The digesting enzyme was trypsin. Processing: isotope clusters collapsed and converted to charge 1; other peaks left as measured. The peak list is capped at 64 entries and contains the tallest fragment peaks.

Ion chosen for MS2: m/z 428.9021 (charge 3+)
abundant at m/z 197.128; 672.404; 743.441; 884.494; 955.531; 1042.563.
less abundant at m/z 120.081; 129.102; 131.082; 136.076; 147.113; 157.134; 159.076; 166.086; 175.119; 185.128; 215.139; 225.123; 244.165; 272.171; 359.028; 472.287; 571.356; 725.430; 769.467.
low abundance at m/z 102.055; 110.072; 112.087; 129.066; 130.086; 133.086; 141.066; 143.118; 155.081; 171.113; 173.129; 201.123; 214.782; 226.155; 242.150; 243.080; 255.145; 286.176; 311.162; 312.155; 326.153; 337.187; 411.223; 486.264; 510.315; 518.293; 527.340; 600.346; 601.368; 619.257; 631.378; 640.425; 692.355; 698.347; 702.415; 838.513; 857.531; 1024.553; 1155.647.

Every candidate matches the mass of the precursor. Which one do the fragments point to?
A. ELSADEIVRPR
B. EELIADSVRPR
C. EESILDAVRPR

Answer: A

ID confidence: secure, 99%
Matched peaks: 102.06 a1; 112.09 immonium R-NH3; 175.12 y1; 215.14 a2; 225.12 b2-H2O; 255.15 y2-NH3; 272.17 y2; 312.16 b3-H2O; 510.32 y4-NH3; 527.34 y4; 640.43 y5; 769.47 y6; 884.49 y7; 955.53 y8; 1024.55 y9-H2O; 1042.56 y9; 1155.65 y10